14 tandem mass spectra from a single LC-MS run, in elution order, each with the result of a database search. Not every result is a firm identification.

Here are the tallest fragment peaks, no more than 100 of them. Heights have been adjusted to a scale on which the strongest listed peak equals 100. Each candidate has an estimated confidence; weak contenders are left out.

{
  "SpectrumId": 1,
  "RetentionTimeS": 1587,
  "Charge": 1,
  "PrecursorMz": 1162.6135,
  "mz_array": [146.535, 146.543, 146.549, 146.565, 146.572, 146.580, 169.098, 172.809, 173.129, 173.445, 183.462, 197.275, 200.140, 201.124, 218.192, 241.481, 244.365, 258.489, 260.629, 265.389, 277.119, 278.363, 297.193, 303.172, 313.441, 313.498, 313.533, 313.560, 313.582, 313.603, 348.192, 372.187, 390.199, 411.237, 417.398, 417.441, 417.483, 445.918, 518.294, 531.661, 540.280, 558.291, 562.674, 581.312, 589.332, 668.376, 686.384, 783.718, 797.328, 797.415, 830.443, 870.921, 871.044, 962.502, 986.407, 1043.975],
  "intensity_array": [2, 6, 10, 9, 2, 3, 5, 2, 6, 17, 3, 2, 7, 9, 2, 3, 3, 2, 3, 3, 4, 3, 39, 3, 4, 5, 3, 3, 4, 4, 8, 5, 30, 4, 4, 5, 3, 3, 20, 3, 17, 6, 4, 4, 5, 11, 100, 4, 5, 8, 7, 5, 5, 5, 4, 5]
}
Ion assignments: 169.098 PA internal, 173.129 a2, 200.140 AK internal, 201.124 b2, 277.119 FE internal, 297.193 PAK internal, 348.192 b3, 372.187 y4-H2O, 390.199 y4, 411.237 PAKGG internal, 518.294 y5, 540.280 PAKGGE internal, 589.332 y6, 668.376 y7-H2O, 686.384 y7, 797.415 y8-H2O, 830.443 b8, 962.502 y9
Candidate: SIFEPAKGGEK (99%)
Modified residues: none; Explained intensity: 64%; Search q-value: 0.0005

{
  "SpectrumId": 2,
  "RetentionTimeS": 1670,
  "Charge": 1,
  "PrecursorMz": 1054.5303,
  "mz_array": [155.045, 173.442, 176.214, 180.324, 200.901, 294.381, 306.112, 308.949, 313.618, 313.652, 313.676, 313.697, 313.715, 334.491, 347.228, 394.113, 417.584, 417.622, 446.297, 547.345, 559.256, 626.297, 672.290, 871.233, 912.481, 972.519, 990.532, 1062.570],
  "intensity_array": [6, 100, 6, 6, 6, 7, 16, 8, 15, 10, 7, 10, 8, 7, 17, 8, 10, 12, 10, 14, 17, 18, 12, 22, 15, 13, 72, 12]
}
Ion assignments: 306.112 b3, 347.228 y3, 446.297 y4, 547.345 y5, 990.532 p-CH4SO
Candidate: GTM(+15.99)AMTVVTK (75%); or GTMAM(+15.99)TVVTK (15%)
These differ only in where the modification sits.

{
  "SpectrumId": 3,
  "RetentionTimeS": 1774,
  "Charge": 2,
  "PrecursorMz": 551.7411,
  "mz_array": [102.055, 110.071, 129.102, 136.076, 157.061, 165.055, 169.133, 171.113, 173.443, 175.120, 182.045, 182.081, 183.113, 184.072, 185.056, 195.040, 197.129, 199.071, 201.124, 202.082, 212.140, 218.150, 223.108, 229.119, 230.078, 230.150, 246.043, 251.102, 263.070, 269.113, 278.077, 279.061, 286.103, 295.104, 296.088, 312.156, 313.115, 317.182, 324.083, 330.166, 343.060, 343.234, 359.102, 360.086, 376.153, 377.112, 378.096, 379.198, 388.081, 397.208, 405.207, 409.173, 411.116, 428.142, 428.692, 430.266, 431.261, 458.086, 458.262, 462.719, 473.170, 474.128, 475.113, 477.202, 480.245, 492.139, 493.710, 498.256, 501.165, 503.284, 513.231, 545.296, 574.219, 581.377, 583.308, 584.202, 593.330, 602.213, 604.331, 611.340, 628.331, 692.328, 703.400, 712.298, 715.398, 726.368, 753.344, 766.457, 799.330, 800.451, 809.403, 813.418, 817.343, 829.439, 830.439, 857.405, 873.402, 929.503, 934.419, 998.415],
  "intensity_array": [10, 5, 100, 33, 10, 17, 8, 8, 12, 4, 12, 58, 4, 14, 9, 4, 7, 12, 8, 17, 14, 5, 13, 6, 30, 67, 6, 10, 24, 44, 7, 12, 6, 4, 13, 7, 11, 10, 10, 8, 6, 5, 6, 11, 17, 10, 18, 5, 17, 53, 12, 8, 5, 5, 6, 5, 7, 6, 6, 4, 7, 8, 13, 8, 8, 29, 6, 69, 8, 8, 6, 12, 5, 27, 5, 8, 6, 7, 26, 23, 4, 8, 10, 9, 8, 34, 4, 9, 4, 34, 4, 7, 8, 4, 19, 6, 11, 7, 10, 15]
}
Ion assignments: 136.076 immonium Y, 182.081 y1, 202.082 a2, 230.078 b2, 251.102 y2-H2O, 269.113 y2, 312.156 DIT-H2O internal, 313.115 b3-CH4SO, 317.182 TKS internal, 330.166 DIT internal, 343.234 ITK internal, 359.102 b3-H2O, 360.086 b3-NH3, 376.153 M(+15.99)DI internal, 377.112 b3, 378.096 DM(+15.99)D internal, 379.198 y3-H2O, 397.208 y3, 409.173 b7-NH3++, 428.142 b4-CH4SO, 428.692 y7-NH3++, 430.266 ITKS internal, 458.262 DITK internal, 474.128 b4-H2O, 475.113 b4-NH3, 477.202 M(+15.99)DIT internal, 480.245 y4-H2O, 492.139 b4, 498.256 y4, 593.330 y5-H2O, 611.340 y5, 726.368 y6, 809.403 y7-CH4SO, 817.343 b7-NH3, 857.405 b8-CH4SO, 873.402 y7
Candidate: NDM(+15.99)DITKSY (99%)
Modified residues: oxidation on M3; Explained intensity: 44%; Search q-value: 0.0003

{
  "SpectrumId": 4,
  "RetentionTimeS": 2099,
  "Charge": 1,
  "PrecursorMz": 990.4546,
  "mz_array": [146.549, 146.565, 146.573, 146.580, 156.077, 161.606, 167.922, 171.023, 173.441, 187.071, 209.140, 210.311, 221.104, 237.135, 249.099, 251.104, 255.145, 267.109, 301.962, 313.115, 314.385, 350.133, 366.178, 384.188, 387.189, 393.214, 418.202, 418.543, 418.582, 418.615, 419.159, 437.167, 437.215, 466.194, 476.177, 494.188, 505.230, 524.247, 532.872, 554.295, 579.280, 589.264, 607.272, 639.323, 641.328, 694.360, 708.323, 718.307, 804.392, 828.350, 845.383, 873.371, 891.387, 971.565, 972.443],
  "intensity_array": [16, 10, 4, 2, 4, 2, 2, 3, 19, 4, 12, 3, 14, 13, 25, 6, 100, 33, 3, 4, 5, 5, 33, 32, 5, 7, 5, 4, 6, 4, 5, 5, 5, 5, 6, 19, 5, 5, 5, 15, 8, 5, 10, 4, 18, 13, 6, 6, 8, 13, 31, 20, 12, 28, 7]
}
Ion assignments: 187.071 b2, 237.135 y2-H2O, 249.099 EH-H2O internal, 251.104 YS internal, 255.145 y2, 267.109 EH internal, 350.133 b3, 366.178 y3-H2O, 384.188 y3, 387.189 SGIE internal, 419.159 b4-H2O, 437.167 b4, 437.215 GIEH internal, 466.194 a5, 476.177 b5-H2O, 494.188 b5, 554.295 y5, 579.280 a6, 589.264 b6-H2O, 607.272 b6, 641.328 y6, 718.307 b7-H2O, 804.392 y7, 845.383 a8, 873.371 b8, 972.443 p-H2O
Candidate: GEYSGIEHV (99%)
Modified residues: none; Explained intensity: 66%; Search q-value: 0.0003

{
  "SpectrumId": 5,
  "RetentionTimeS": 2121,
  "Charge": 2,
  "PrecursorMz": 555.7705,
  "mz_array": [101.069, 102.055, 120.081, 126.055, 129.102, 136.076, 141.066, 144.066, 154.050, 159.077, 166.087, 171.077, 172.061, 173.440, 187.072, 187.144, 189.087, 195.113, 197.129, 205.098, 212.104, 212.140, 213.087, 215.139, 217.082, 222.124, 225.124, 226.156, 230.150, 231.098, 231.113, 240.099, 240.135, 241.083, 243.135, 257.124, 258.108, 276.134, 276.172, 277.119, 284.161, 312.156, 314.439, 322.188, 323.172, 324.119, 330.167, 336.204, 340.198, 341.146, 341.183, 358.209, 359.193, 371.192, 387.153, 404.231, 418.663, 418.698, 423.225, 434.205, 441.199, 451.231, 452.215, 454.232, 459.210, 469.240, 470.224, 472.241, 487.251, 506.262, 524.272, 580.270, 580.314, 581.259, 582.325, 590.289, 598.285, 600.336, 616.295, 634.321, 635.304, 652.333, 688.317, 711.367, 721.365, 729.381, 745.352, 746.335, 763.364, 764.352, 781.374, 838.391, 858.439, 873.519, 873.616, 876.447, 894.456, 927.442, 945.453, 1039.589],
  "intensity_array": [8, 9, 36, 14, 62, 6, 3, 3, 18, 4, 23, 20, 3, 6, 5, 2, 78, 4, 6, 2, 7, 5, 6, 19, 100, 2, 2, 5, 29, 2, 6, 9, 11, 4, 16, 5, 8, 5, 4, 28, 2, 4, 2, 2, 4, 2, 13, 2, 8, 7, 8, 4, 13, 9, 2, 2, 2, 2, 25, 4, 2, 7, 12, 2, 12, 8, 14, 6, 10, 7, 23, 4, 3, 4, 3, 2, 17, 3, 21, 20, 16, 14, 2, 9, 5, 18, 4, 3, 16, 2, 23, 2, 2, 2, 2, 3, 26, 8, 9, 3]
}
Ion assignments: 102.055 immonium E, 120.081 immonium F, 166.087 y1, 189.087 a2, 212.140 TK-H2O internal, 215.139 EL-CO internal, 217.082 b2, 225.124 EL-H2O internal, 230.150 TK internal, 240.099 EQ-H2O internal, 243.135 EL internal, 258.108 EQ internal, 277.119 y2-H2O, 312.156 b3-H2O, 330.167 b3, 340.198 QTK-H2O internal, 341.183 TKE-H2O internal, 358.209 QTK internal, 359.193 TKE internal, 371.192 LEQ internal, 423.225 y3, 441.199 b4-H2O, 459.210 b4, 472.241 LEQT internal, 487.251 EQTK internal, 506.262 y4-H2O, 524.272 y4, 634.321 y5-H2O, 635.304 y5-NH3, 652.333 y5, 688.317 b6, 763.364 y6-H2O, 764.352 y6-NH3, 781.374 y6, 876.447 y7-H2O, 894.456 y7, 927.442 b8-H2O, 945.453 b8
Candidate: SELEQTKEF (99%)
Modified residues: none; Explained intensity: 61%; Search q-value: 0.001

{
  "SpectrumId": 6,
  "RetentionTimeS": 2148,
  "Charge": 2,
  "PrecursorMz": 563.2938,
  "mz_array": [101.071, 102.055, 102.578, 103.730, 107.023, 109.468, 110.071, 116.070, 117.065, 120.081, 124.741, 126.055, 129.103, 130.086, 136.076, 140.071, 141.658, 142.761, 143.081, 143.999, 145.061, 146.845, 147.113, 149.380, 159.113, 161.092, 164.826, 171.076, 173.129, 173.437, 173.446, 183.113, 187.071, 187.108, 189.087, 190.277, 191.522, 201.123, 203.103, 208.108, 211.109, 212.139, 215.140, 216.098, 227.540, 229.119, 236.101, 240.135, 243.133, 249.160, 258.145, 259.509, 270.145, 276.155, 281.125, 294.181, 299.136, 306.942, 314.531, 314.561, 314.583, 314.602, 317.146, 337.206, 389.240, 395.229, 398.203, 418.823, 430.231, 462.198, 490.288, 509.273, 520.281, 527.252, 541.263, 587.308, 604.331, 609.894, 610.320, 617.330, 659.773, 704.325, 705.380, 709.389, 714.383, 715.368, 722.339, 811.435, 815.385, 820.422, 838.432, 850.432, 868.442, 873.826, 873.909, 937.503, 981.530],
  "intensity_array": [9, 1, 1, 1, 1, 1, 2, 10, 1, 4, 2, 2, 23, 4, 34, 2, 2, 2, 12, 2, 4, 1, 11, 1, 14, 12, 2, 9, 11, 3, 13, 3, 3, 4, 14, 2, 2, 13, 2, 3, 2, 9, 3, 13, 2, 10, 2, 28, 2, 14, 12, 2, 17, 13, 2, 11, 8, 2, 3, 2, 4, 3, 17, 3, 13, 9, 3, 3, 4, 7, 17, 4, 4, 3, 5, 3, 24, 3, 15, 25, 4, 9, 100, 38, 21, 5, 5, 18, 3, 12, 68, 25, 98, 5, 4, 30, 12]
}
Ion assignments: 102.055 immonium E, 120.081 immonium F, 129.103 y1-H2O, 130.086 y1-NH3, 147.113 y1, 161.092 a2, 171.076 b2-H2O, 189.087 b2, 270.145 b3-H2O, 294.181 y2, 299.136 TNT-H2O internal, 317.146 TNT internal, 395.229 y3, 509.273 y4, 610.320 y5, 709.389 y6, 815.385 b8-NH3, 820.422 y7-H2O, 838.432 y7, 937.503 y8
Candidate: STVEVTNTFK (99%)
Modified residues: none; Explained intensity: 30%; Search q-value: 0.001

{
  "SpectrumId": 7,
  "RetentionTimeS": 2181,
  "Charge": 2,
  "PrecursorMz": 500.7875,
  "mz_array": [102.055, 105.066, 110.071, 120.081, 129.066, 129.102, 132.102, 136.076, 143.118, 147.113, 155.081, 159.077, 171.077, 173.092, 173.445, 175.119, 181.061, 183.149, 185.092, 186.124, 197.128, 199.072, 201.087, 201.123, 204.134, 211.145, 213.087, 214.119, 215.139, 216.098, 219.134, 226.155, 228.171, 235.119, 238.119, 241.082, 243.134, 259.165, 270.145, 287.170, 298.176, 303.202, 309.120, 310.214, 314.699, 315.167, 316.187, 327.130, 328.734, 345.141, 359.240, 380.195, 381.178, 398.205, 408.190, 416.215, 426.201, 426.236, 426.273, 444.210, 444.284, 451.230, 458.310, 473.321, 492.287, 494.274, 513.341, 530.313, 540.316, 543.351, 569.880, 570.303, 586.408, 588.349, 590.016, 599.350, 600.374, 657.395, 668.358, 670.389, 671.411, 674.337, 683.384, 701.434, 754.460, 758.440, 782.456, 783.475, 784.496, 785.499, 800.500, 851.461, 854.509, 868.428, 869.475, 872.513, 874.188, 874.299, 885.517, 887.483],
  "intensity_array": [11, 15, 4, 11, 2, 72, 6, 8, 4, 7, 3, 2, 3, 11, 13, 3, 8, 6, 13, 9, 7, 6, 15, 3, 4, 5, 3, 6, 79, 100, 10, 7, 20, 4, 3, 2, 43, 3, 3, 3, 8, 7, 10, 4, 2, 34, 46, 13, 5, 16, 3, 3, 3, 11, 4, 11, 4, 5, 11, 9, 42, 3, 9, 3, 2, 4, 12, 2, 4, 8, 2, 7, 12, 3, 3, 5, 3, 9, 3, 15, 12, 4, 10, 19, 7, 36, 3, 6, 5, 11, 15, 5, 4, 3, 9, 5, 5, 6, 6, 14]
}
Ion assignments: 102.055 immonium E, 132.102 y1, 201.123 y2-H2O, 215.139 a2, 219.134 y2, 243.134 b2, 298.176 y3-H2O, 315.167 TNV internal, 316.187 y3, 327.130 ETN-H2O internal, 345.141 ETN internal, 426.236 b8-H2O++, 426.273 y4-H2O, 444.210 ETNV internal, 444.284 y4, 543.351 y5, 657.395 y6, 668.358 b6-NH3, 758.440 y7, 851.461 b8-H2O, 869.475 b8, 887.483 y8
Candidate: IETNVKPSI (99%)
Modified residues: none; Explained intensity: 39%; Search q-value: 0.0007

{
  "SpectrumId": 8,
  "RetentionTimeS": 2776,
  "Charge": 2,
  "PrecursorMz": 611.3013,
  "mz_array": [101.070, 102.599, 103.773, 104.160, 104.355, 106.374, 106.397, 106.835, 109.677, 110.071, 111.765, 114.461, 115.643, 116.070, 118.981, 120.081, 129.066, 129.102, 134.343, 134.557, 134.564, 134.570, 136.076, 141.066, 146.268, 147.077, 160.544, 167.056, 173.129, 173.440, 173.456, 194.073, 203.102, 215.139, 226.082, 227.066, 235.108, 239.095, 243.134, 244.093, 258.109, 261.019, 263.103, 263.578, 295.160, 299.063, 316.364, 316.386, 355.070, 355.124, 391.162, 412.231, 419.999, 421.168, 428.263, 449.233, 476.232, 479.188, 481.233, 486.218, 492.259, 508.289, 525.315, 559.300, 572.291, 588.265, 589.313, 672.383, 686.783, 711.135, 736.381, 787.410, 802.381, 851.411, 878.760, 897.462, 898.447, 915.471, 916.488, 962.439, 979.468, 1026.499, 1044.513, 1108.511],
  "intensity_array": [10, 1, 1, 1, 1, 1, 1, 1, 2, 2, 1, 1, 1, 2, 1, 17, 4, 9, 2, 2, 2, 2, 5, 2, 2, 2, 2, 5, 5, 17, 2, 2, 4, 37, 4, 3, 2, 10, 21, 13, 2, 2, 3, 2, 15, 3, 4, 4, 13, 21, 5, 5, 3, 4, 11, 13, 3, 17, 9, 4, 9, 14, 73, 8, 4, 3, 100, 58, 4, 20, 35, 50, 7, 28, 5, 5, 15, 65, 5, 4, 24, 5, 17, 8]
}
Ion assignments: 101.070 immonium Q, 120.081 immonium F, 215.139 a2, 243.134 b2, 295.160 y5++, 391.162 QDF internal, 428.263 y4-CH4SO, 481.233 y8-H2O++, 486.218 b4, 492.259 y4, 525.315 y5-CH4SO, 572.291 y5-NH3, 589.313 y5, 672.383 y6-CH4SO, 736.381 y6, 787.410 y7-CH4SO, 851.411 y7, 915.471 y8-CH4SO, 962.439 y8-NH3, 979.468 y8, 1026.499 b9-CH4SO, 1044.513 y9-CH4SO, 1108.511 y9
Candidate: IEQDFPGM(+15.99)RI (80%); or LEQDFPGM(+15.99)RI (15%)
I/L variants: identical fragment masses.

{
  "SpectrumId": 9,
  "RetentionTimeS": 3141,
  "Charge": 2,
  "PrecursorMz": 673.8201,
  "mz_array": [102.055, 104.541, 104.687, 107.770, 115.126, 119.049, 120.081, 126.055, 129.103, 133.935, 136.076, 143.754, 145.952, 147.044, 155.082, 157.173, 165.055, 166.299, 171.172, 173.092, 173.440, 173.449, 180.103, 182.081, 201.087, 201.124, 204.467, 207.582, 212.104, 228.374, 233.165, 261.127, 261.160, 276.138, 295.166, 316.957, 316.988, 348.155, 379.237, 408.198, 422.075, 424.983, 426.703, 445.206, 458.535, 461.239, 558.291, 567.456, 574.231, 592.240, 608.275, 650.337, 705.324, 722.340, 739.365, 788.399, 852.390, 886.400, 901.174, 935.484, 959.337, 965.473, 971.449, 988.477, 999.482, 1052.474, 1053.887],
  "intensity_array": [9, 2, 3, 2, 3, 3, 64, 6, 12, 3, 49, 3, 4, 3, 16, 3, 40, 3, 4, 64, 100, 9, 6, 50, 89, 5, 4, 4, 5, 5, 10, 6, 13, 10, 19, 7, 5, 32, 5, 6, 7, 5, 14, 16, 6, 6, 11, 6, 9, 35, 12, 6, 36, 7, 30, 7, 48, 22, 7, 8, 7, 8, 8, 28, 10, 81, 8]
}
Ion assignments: 102.055 immonium E, 120.081 immonium F, 136.076 immonium Y, 173.092 a2, 182.081 y1, 201.087 b2, 233.165 FL-CO internal, 261.127 LM(+15.99) internal, 261.160 FL internal, 276.138 M(+15.99)K internal, 295.166 y2, 348.155 b3, 408.198 FLM(+15.99) internal, 445.206 KNSD internal, 461.239 b4, 608.275 b5, 722.340 y6-NH3, 739.365 y6, 886.400 y7, 935.484 y8-CH4SO, 988.477 b9-CH4SO, 999.482 y8, 1052.474 b9
Candidate: AEFLM(+15.99)KNSDLY (99%)
Modified residues: oxidation on M5; Explained intensity: 57%; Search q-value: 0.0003

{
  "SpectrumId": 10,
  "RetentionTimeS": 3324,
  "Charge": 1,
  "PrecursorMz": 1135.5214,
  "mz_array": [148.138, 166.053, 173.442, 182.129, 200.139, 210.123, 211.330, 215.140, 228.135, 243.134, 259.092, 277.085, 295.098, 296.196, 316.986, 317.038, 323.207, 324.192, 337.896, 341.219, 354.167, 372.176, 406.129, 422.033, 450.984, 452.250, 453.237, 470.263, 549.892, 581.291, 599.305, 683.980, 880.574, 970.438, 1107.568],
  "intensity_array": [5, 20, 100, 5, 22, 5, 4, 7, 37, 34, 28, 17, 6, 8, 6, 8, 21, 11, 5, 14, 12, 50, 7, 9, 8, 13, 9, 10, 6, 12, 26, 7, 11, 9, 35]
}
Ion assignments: 166.053 y1, 200.139 a2, 228.135 b2, 277.085 y2-H2O, 295.098 y2, 341.219 b3, 354.167 IEE-H2O internal, 372.176 IEE internal, 406.129 y3-H2O, 452.250 b4-H2O, 453.237 b4-NH3, 470.263 b4, 581.291 b5-H2O, 599.305 b5
Candidate: QVIEEIEEM(+15.99) (99%)
Modified residues: oxidation on M9; Explained intensity: 43%; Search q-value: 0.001

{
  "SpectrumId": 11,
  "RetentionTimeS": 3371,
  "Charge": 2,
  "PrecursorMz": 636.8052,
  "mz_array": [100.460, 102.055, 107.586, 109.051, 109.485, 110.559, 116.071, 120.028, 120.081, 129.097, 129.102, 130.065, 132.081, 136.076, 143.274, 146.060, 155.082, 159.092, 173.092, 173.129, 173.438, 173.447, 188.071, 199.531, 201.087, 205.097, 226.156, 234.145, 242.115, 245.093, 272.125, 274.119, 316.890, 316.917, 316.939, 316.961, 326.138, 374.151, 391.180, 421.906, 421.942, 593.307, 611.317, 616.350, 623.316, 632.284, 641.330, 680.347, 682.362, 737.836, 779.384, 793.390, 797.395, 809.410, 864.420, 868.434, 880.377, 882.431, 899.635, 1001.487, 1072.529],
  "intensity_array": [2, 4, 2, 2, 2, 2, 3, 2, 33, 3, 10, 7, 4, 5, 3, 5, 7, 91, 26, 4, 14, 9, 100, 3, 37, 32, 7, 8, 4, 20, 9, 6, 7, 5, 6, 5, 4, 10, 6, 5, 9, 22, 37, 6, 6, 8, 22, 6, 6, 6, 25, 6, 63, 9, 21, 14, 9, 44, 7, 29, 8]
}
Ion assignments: 102.055 immonium E, 159.092 immonium W, 173.092 a2, 201.087 b2, 205.097 y1, 242.115 GSP internal, 272.125 b3, 391.180 y2, 623.316 b7-H2O, 632.284 y5, 641.330 b7, 864.420 b10-H2O, 882.431 b10, 1001.487 y9, 1072.529 y10
Candidate: AEAPKGSPGSWW (90%)
Modified residues: none; Explained intensity: 40%; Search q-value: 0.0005

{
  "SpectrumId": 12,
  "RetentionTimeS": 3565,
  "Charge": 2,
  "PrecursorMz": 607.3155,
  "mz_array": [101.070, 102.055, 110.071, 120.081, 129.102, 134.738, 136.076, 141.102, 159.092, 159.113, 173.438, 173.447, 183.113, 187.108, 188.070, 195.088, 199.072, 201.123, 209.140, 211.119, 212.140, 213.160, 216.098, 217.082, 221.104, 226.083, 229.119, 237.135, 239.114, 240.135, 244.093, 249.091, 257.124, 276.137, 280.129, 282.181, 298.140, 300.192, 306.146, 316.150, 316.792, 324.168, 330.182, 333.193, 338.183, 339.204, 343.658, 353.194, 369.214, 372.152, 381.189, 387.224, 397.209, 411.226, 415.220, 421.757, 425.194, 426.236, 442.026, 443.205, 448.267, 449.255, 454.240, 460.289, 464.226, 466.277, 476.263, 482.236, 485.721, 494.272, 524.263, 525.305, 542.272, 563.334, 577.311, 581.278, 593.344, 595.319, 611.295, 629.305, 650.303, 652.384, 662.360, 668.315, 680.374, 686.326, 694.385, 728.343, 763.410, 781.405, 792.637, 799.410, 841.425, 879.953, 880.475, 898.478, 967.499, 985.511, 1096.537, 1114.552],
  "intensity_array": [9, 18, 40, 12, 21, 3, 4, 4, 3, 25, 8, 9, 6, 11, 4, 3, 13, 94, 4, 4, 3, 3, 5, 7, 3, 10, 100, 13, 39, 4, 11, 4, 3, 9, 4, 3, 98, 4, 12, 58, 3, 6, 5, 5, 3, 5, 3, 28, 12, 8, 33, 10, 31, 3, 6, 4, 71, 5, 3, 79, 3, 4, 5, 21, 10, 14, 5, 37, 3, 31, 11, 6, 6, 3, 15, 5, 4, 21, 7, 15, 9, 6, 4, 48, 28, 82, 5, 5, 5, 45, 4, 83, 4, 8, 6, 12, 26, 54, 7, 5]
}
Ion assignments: 102.055 immonium E, 110.071 immonium H, 159.092 immonium W, 159.113 SV-CO internal, 187.108 SV internal, 199.072 ES-H2O internal, 201.123 a2, 209.140 VH-CO internal, 211.119 HT-CO internal, 213.160 VI internal, 217.082 ES internal, 221.104 HT-H2O internal, 229.119 b2, 237.135 VH internal, 239.114 HT internal, 282.181 SVI-H2O internal, 298.140 b3-H2O, 300.192 SVI internal, 306.146 y2, 316.150 b3, 324.168 SVH internal, 338.183 VHT internal, 381.189 GSVH internal, 387.224 a4, 397.209 b4-H2O, 415.220 b4, 425.194 y3-H2O, 443.205 y3, 524.263 y4-H2O, 542.272 y4, 611.295 y5-H2O, 629.305 y5, 668.315 y6-H2O, 686.326 y6, 781.405 y7-H2O, 799.410 y7, 880.475 y8-H2O, 898.478 y8, 967.499 y9-H2O, 985.511 y9, 1096.537 y10-H2O, 1114.552 y10
Candidate: VESVIGSVHTW (99%)
Modified residues: none; Explained intensity: 71%; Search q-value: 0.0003
Apparently also in the isolation window: NEQLFTM(+15.99)KW [z=2] - 244.093 b2, 333.193 y2, 372.152 b3, 581.278 y4, 728.343 y5, 841.425 y6

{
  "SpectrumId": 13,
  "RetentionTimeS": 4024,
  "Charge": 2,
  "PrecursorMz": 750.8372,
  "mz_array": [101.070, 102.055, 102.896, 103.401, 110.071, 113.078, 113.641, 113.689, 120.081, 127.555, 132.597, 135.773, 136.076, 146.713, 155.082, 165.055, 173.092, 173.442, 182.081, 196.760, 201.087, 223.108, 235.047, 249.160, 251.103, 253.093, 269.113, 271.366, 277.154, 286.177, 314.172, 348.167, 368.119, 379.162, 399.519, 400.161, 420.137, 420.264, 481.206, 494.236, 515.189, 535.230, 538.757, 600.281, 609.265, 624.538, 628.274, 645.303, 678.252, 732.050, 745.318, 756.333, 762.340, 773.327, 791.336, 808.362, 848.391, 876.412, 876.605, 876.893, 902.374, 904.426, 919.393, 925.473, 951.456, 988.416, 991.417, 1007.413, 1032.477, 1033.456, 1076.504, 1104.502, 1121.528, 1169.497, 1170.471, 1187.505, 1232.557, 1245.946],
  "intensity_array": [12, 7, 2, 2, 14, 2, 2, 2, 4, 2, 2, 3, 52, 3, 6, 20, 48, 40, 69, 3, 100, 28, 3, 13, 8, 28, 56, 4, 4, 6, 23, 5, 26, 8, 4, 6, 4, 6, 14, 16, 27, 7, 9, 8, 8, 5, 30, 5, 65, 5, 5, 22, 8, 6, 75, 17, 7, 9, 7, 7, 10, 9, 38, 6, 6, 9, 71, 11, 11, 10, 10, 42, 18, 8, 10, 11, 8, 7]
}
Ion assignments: 101.070 immonium Q, 102.055 immonium E, 110.071 immonium H, 120.081 immonium F, 136.076 immonium Y, 173.092 a2, 182.081 y1, 201.087 b2, 249.160 IY-CO internal, 251.103 y2-H2O, 253.093 DH internal, 269.113 y2, 277.154 IY internal, 286.177 a3, 314.172 b3, 368.119 DHD internal, 379.162 y3-H2O, 400.161 FDH internal, 481.206 DHDL internal, 494.236 HDLQ internal, 515.189 FDHD internal, 745.318 y6-NH3, 762.340 y6, 991.417 b8, 1007.413 y8-NH3, 1076.504 a9, 1104.502 b9, 1169.497 y9-H2O, 1170.471 y9-NH3, 1187.505 y9, 1232.557 b10
Candidate: AEIYFDHDLQSY (99%)
Modified residues: none; Explained intensity: 56%; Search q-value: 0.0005

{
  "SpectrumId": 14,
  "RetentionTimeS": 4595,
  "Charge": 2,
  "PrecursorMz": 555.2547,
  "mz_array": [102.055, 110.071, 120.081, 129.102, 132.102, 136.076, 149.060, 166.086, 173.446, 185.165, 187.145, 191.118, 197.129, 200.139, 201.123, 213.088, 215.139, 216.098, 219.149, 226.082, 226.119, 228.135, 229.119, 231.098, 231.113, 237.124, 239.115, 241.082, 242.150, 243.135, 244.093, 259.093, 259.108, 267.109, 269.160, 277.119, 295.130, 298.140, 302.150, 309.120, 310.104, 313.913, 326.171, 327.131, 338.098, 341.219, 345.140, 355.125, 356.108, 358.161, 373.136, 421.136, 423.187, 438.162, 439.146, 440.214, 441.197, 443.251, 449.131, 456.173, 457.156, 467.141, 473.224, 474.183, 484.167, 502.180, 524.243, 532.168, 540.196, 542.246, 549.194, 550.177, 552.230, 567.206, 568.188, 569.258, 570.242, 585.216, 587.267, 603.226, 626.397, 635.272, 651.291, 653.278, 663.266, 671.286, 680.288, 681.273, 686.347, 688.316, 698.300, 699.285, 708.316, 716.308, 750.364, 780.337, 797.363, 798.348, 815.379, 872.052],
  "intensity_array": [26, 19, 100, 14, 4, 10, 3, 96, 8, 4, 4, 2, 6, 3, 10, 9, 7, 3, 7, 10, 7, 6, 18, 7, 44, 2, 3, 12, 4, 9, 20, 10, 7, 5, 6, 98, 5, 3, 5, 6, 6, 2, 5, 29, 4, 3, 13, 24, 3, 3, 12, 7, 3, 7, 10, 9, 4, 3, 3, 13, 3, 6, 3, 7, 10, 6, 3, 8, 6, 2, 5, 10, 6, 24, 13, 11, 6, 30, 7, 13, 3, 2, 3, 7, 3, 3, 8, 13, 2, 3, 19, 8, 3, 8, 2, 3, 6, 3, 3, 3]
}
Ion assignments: 102.055 a1, 120.081 immonium F, 166.086 y1, 187.145 TL-CO internal, 197.129 TL-H2O internal, 201.123 VE-CO internal, 215.139 TL internal, 216.098 EN-CO internal, 226.082 EN-H2O internal, 229.119 VE internal, 231.098 a2, 241.082 b2-H2O, 244.093 EN internal, 259.093 b2, 277.119 y2-H2O, 295.130 y2, 345.140 a3, 355.125 b3-H2O, 356.108 b3-NH3, 373.136 b3, 443.251 ETLV internal, 474.183 a4, 484.167 b4-H2O, 502.180 b4, 585.216 b5-H2O, 603.226 b5, 688.316 a6, 698.300 b6-H2O, 699.285 b6-NH3, 716.308 b6, 797.363 b7-H2O, 798.348 b7-NH3, 815.379 b7
Candidate: EENETLVEF (99%)
Modified residues: none; Explained intensity: 56%; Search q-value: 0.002

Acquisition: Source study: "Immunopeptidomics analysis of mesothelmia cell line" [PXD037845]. The sample under study is from Homo sapiens. Data were acquired on peptides that had not been treated with a protease. The data come from Orbitrap Fusion.